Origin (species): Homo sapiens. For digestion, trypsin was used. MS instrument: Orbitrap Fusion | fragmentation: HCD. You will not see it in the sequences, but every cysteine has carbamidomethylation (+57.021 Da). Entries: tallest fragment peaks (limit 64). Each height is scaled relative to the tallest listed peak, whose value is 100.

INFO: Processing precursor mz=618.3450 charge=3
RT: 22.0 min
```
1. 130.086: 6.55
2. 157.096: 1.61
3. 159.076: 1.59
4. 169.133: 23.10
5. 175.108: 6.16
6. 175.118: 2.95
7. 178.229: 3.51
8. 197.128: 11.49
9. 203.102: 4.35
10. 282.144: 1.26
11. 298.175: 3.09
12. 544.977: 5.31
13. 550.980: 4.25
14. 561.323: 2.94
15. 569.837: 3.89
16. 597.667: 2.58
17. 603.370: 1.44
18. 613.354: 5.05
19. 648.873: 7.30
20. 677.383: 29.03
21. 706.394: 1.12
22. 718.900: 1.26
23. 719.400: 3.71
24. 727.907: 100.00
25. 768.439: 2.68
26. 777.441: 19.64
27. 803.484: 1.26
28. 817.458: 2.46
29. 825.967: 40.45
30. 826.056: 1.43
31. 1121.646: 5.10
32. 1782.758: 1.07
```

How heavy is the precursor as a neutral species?
The expression (m/z − 1.00728) × 3 evaluates to 1852.013 Da.

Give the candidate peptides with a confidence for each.
TTPVTGASPGGLRELQLR (confident)

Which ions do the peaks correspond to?
* 159.076 = internal TG
* 169.133 = internal PV-CO
* 175.108 = a2
* 175.118 = y1
* 197.128 = internal PV
* 203.102 = b2
* 282.144 = b3-H2O
* 298.175 = internal TPV
* 550.980 = y16+++
* 561.323 = y10-NH3++
* 569.837 = y10++
* 613.354 = y11++
* 648.873 = y12++
* 677.383 = y13++
* 718.900 = y14-H2O++
* 727.907 = y14++
* 768.439 = y15-H2O++
* 777.441 = y15++
* 817.458 = y16-NH3++
* 825.967 = y16++
* 1121.646 = y10-NH3